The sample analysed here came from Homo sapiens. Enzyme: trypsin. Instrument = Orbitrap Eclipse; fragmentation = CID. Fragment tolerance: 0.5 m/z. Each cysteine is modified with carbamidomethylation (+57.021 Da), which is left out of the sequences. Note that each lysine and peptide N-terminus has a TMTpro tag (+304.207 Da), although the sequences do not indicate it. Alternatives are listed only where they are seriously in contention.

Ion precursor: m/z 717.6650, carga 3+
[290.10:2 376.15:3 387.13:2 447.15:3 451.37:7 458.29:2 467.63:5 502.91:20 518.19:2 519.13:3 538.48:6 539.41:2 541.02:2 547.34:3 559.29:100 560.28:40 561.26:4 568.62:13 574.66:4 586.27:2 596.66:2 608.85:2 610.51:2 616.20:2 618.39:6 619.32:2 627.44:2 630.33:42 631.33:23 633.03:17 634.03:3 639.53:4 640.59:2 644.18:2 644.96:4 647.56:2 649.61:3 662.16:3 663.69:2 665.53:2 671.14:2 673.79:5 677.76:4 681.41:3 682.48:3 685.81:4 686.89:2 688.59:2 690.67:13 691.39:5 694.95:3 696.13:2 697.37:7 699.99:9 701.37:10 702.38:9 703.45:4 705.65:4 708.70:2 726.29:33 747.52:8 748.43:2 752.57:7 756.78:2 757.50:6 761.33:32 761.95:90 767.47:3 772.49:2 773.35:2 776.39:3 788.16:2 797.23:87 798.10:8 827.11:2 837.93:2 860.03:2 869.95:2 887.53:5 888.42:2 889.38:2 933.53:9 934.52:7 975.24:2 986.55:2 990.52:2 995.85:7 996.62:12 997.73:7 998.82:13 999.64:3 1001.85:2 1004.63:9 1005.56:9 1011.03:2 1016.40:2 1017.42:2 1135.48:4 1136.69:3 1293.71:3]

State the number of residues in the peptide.
It has 18 residues.

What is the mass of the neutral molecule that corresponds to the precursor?
2149.973 Da. Working: subtract the proton mass 1.00728 from the m/z, then multiply by 3.

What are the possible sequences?
LEAEGEAMEDAAAPGDDR
Confidence: 0.99

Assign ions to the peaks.
* 290.10 = y2
* 502.91 = b7^2
* 547.34 = b2
* 559.29 = y5
* 560.28 = y5+i
* 568.62 = b8^2
* 618.39 = b3
* 619.32 = b3+i
* 630.33 = y6
* 631.33 = y6+i
* 633.03 = b9^2
* 690.67 = b10^2
* 701.37 = y7
* 726.29 = b11^2
* 747.52 = b4
* 748.43 = b4+i
* 761.33 = b12^2
* 767.47 = y15^2
* 772.49 = y8
* 797.23 = b13^2
* 887.53 = y9
* 888.42 = y9+i
* 933.53 = b6
* 1004.63 = b7
* 1016.40 = y10

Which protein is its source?
Isoform 2 of NADH dehydrogenase [ubiquinone] flavoprotein 3, mitochondrial (NDUFV3, P56181-2), residues 400 to 417.